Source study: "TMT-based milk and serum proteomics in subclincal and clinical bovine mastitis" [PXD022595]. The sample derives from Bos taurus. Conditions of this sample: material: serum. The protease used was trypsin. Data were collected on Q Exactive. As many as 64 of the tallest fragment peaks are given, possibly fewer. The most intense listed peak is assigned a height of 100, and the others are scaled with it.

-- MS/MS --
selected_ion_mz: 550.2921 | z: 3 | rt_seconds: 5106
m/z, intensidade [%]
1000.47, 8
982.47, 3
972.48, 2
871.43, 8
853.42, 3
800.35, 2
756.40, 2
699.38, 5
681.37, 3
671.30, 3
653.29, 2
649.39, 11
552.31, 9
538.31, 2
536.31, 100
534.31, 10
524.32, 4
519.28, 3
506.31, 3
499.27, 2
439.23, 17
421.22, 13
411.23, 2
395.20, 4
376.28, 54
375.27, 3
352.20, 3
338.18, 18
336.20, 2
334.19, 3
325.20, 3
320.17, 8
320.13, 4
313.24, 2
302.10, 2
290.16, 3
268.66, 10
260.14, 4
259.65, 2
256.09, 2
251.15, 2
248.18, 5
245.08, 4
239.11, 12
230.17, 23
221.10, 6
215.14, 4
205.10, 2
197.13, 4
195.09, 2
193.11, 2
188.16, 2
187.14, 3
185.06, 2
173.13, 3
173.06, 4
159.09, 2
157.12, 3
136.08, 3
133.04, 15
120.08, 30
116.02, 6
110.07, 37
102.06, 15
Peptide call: SLHTLFGDELC(+57.02)K(+229.16)
Confidence: very strong
Also possible: nothing close
PTMs: carbamidomethylation on C11 and a TMT 6/10/11-plex tag on K12
Calculated monoisotopic mass: 1647.8493 Da
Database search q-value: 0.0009
Protein match: Albumin (ALB, P02769)
Precursor neutral mass: 1647.854 Da
Residues whose order the peaks leave open: S1-H3
Assigned peaks:
| m/z | ion |
|---|---|
| 376.28 | y(1) |
| 536.31 | y(2) |
| 268.66 | y(2)^2 |
| 649.39 | y(3) |
| 325.20 | y(3)^2 |
| 338.18 | b(3) |
| 439.23 | b(4) |
| 552.31 | b(5) |
| 699.38 | b(6) |
| 756.40 | b(7) |
| 871.43 | b(8) |
| 1000.47 | b(9) |
| 519.28 | y(2)-NH3 |
| 260.14 | y(2)-NH3^2 |
| 320.17 | b(3)-H2O |
| 421.22 | b(4)-H2O |
| 534.31 | b(5)-H2O |
| 681.37 | b(6)-H2O |
| 853.42 | b(8)-H2O |
| 982.47 | b(9)-H2O |
| 173.13 | a(2) |
| 411.23 | a(4) |
| 524.32 | a(5) |
| 972.48 | a(9) |
| 173.06 | internal GD |
| 187.14 | internal TL-CO |
| 197.13 | internal TL-H2O |
| 205.10 | internal FG |
| 215.14 | internal TL |
| 221.10 | internal HT-H2O |
| 239.11 | internal HT |
| 245.08 | internal DE |
| 251.15 | internal LH |
| 302.10 | internal GDE |
| 320.13 | internal FGD |
| 334.19 | internal LHT-H2O |
| 352.20 | internal LHT |
| 499.27 | internal HTLF |
| 102.06 | imm. E |
| 110.07 | imm. H |
| 120.08 | imm. F |
| 133.04 | imm. C(cam) |
| 230.17 | intact tag |